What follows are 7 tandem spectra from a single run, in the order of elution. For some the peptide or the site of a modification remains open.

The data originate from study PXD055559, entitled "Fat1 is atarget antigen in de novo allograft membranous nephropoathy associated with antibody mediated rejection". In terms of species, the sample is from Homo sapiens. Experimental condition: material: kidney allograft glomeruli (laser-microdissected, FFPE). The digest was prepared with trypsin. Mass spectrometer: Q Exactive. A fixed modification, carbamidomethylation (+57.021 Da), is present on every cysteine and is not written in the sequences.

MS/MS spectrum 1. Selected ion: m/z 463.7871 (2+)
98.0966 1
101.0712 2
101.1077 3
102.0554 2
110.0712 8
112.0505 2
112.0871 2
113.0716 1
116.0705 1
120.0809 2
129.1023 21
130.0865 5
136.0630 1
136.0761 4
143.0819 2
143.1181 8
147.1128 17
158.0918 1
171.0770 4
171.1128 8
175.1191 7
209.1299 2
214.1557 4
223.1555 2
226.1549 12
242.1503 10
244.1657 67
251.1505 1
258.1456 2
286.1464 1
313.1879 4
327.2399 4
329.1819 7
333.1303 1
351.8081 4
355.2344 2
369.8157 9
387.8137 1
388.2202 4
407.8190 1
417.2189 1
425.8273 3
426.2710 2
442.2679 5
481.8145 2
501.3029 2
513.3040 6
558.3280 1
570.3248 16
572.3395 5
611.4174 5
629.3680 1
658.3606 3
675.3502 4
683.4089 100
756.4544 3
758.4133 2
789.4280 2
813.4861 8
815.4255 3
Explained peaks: 101.1077 immonium K, 129.1023 y1-18, 130.0865 y1-17, 143.1181 a2, 147.1128 y1, 171.1128 b2, 214.1557 a3, 226.1549 y2-18, 242.1503 b3, 244.1657 y2, 258.1456 K(me)D internal, 313.1879 GAIA internal, 327.2399 a4, 329.1819 AK(me)D internal, 355.2344 b4, 426.2710 b5, 442.2679 IAK(me)D internal, 501.3029 y4, 572.3395 y5, 683.4089 b7, 756.4544 y7, 813.4861 y8
Peptide call: LGAIAK(me)DPK
Reliability: moderate, 75%
Alternative assignments: LGAIAKD(me)PK [very weak, 15%]

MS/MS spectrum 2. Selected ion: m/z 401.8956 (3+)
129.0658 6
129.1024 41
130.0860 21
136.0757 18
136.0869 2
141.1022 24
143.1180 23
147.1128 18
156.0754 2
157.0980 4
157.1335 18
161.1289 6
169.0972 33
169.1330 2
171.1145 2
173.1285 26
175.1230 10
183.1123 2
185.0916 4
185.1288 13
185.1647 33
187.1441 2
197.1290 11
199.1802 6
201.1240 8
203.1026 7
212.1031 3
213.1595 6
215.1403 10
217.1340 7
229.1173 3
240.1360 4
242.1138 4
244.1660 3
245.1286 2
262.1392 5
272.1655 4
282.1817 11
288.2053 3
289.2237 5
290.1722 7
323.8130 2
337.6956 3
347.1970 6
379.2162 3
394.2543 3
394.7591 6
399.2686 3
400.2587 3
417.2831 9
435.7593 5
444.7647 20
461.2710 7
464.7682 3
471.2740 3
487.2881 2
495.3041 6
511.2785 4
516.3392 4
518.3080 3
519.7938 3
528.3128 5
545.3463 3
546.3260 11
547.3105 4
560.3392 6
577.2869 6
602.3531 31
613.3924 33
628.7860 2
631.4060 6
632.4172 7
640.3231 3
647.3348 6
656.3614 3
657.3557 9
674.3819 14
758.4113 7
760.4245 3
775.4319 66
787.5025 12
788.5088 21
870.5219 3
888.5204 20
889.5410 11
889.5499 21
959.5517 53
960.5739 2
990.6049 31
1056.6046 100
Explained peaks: 129.1024 y1-18, 130.0860 y1-17, 147.1128 y1, 217.1340 a2, 245.1286 b2, 282.1817 PAL internal, 289.2237 y2, 337.6956 y5^2, 379.2162 y6-18^2, 399.2686 y3-18, 400.2587 y3-17, 417.2831 y3, 435.7593 y7-18^2, 444.7647 y7^2, 471.2740 y8-18^2, 528.3128 y4-18, 546.3260 y4, 657.3557 y5-17, 674.3819 y5, 758.4113 y6-17, 775.4319 y6, 888.5204 y7, 959.5517 y8, 1056.6046 y9
Peptide call: FPALTQEQK(me)K
Reliability: strong, 90%

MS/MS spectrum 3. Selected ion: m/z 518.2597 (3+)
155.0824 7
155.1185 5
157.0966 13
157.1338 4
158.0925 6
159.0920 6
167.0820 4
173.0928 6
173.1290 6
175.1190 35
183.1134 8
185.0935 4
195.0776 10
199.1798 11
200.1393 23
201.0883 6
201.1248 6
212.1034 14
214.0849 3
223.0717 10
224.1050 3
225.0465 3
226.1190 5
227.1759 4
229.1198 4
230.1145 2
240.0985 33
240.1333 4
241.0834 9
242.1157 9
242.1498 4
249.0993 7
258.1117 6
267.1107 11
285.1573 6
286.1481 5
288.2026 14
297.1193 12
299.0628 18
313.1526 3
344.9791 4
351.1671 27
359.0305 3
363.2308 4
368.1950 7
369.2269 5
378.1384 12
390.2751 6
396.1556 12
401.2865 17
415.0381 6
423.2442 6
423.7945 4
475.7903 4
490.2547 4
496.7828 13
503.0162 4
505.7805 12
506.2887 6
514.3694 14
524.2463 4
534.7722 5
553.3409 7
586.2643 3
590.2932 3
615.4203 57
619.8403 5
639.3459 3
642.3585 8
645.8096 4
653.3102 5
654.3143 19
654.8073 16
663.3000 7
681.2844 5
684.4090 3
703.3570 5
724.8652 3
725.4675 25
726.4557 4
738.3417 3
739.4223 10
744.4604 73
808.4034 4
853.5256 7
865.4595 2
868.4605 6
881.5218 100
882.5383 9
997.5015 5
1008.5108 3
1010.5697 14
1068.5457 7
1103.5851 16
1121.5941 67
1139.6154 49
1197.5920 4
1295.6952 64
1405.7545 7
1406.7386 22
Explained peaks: 159.0920 immonium W, 200.1393 a2, 390.2751 y3, 490.2547 y7-18^2, 534.7722 y8^2, 553.3409 y4, 590.2932 y9-18^2, 654.3143 y10-18^2, 654.8073 y10-17^2, 739.4223 y5, 868.4605 y6, 997.5015 y7, 1068.5457 y8, 1197.5920 y9
Peptide call: NLQEAEEWYK(me2)SK
Reliability: very weak, 35%
Alternative assignments: anything else [moderate, 65%]

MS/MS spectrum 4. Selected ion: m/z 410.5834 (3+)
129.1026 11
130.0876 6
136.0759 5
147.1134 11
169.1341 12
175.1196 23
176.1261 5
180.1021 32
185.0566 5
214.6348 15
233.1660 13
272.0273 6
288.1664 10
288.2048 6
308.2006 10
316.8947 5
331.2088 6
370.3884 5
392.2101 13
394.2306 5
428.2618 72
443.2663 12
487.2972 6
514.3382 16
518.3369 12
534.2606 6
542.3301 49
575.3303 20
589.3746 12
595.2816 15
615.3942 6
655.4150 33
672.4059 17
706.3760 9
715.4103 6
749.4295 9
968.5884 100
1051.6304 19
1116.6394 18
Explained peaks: 175.1196 y1, 214.6348 y4^2, 288.1664 y5^2, 331.2088 y3, 428.2618 y4, 443.2663 b5, 514.3382 a6, 542.3301 b6, 575.3303 y5, 655.4150 b7
Peptide call: SAK(me2)AGVIFPVGR
Reliability: moderate, 80%
Alternative assignments: anything else [very weak, 20%]

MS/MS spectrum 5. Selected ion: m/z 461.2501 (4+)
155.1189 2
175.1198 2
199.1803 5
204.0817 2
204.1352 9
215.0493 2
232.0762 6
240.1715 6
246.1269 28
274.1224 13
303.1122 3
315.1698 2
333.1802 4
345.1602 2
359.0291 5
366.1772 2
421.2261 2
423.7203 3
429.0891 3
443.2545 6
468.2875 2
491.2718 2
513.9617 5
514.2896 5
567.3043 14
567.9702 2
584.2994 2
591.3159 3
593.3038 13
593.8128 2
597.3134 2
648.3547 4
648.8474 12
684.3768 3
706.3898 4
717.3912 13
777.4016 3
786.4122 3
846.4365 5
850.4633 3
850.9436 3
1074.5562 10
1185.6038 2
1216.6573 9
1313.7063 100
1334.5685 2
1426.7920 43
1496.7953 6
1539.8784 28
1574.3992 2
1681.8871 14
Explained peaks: 204.0817 AC-28 internal, 204.1352 y2, 232.0762 AC internal, 240.1715 PK(me) internal, 246.1269 CL-28 internal, 274.1224 CL internal, 303.1122 b3, 315.1698 y3-18, 333.1802 y3, 345.1602 ACL internal, 423.7203 y7^2, 513.9617 y13^3, 567.3043 y14^3, 648.3547 y11-18^2, 648.8474 y11-17^2, 717.3912 y6, 846.4365 y7, 850.4633 y14^2, 1074.5562 y9, 1216.6573 y10, 1313.7063 y11, 1426.7920 y12, 1539.8784 y13, 1681.8871 y14-18
Peptide call: AACLLPK(me)LDELRDEGK
Reliability: strong, 85%
Alternative assignments: anything else [very weak, 15%]

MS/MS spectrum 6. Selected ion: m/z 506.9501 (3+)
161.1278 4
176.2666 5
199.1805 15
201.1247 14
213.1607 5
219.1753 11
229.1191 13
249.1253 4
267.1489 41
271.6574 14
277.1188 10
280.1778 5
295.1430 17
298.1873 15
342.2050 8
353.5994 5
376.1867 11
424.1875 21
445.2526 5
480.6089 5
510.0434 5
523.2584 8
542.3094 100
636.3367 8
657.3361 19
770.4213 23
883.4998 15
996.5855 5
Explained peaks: -
Peptide call: unassigned

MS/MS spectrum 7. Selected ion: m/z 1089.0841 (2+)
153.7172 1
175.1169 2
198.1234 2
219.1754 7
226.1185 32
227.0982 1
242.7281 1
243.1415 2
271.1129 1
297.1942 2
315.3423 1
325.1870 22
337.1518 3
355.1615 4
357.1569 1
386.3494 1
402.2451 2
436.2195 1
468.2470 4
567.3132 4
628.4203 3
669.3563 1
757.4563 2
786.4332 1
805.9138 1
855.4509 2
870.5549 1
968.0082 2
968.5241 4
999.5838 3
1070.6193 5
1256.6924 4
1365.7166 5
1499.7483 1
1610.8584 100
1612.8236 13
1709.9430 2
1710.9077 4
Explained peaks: 175.1169 y1, 198.1234 PQ-28 internal, 226.1185 PQ internal, 325.1870 PQV internal, 337.1518 EPQ-18 internal, 355.1615 EPQ internal, 402.2451 y3, 468.2470 b4, 567.3132 b5, 628.4203 y5, 757.4563 y6, 855.4509 y14^2, 870.5549 y7, 968.0082 y16^2, 999.5838 y8, 1070.6193 y9, 1256.6924 y10, 1610.8584 y13, 1709.9430 y14
Peptide call: LEPQVPEQWAELELIVQR
Reliability: very strong, 99%